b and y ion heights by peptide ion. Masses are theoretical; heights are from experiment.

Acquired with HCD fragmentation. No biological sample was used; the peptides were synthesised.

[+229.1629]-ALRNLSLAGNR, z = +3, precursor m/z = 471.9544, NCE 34
  175.119: 901 y1
  265.656: 49 y5²⁺
  285.700: 743 b3²⁺
  289.162: 49 y2
  301.207: 207 b1
  342.721: 426 b4²⁺
  346.183: 414 y3
  399.263: 110 b5²⁺
  414.291: 256 b2
  417.220: 999 y4
  442.779: 500 b6²⁺
  499.321: 573 b7²⁺
  500.786: 37 y9²⁺
  530.305: 609 y5
  534.840: 609 b8²⁺
  557.328: 97 y10²⁺
  563.351: 634 b9²⁺
  570.393: 12 b3
  617.337: 695 y6
  620.372: 658 b10²⁺
  730.421: 183 y7
  844.464: 158 y8
  884.552: 24 b6

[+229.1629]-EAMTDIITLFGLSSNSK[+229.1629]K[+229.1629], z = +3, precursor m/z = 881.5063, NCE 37
  359.213: 290 b1
  376.276: 310 y1
  410.786: 100 y3²⁺
  430.250: 170 b2
  511.324: 90 y5²⁺
  554.840: 200 y6²⁺
  561.290: 200 b3
  611.382: 130 y7²⁺
  639.893: 170 y8²⁺
  713.427: 360 y9²⁺
  769.969: 80 y10²⁺
  777.365: 999 b5
  877.035: 120 y12²⁺
  890.449: 659 b6
  933.577: 110 y13²⁺
  934.609: 130 y4
  1003.533: 240 b7
  1021.641: 170 y5
  1104.581: 130 b8
  1108.673: 280 y6
  1221.757: 130 y7
  1425.847: 120 y9

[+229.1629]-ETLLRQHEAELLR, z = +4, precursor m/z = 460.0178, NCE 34
  175.119: 769 y1
  288.203: 260 y2
  359.213: 220 b1
  369.887: 70 b7³⁺
  401.287: 420 y3
  412.901: 190 b8³⁺
  421.768: 440 b5²⁺
  434.238: 30 y7²⁺
  436.580: 100 b9³⁺
  460.260: 999 b2
  479.595: 30 b10³⁺
  485.798: 529 b6²⁺
  498.267: 30 y8²⁺
  517.289: 30 b11³⁺
  530.330: 480 y4
  554.327: 949 b7²⁺
  554.984: 40 b12³⁺
  573.345: 180 b3
  576.318: 70 y9²⁺
  601.367: 569 y5
  618.849: 160 b8²⁺
  632.860: 80 y10²⁺
  654.367: 70 b9²⁺
  686.429: 70 b4
  689.402: 40 y11²⁺
  718.888: 80 b10²⁺
  730.409: 210 y6
  867.468: 30 y7
  970.588: 40 b6

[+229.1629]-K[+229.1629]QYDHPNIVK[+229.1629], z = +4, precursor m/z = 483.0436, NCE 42
  358.247: 70 b2²⁺
  376.276: 470 y1
  377.550: 20 b5³⁺
  439.779: 50 b3²⁺
  447.915: 30 b7³⁺
  475.344: 340 y2
  497.292: 999 b4²⁺
  565.822: 200 b5²⁺
  587.428: 20 b1
  588.428: 130 y3
  671.369: 20 b7²⁺
  671.869: 10 y9²⁺
  702.471: 110 y4
  799.524: 20 y5
  993.577: 50 b4

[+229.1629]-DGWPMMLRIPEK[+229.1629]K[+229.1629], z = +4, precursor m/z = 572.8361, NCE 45
  345.197: 370 b1
  367.270: 80 y2²⁺
  376.276: 589 y1
  402.219: 470 b2
  431.792: 50 y3²⁺
  447.971: 10 y7³⁺
  480.318: 519 y4²⁺
  536.860: 140 y5²⁺
  567.682: 110 y10³⁺
  588.298: 999 b3
  608.812: 100 b8²⁺
  614.911: 20 y6²⁺
  629.709: 10 y11³⁺
  648.716: 20 y12³⁺
  671.453: 30 y7²⁺
  685.351: 80 b4
  733.534: 30 y2
  736.973: 30 y8²⁺
  778.402: 20 b11²⁺
  802.493: 280 y9²⁺
  816.391: 340 b5
  851.020: 180 y10²⁺
  862.576: 20 y3
  947.432: 120 b6
  959.629: 170 y4
  972.570: 10 y12²⁺
  1060.516: 40 b7
  1072.713: 30 y5

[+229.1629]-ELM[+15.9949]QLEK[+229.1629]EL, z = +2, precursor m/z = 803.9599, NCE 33
  359.213: 999 b1
  472.297: 666 b2
  618.402: 666 y3
  673.891: 333 b7²⁺
  738.413: 833 b8²⁺
  860.529: 333 y5
  988.588: 166 y6
  989.518: 166 b6

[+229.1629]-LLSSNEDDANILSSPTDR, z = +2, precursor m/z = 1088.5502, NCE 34
  175.119: 979 y1
  290.146: 30 y2
  343.254: 999 b1
  456.338: 709 b2
  488.246: 320 y4
  543.370: 350 b3
  575.278: 180 y5
  662.310: 270 y6
  744.445: 160 b5
  775.394: 240 y7
  873.488: 230 b6
  888.479: 90 y8
  988.515: 470 b7
  1002.521: 130 y9
  1073.559: 969 y10
  1103.542: 559 b8
  1174.579: 120 b9
  1188.585: 410 y11
  1288.622: 240 b10
  1303.612: 120 y12
  1401.706: 200 b11
  1432.655: 50 y13
  1514.790: 150 b12
  1601.822: 50 b13
  1633.730: 90 y15
  1720.762: 170 y16
  1833.846: 110 y17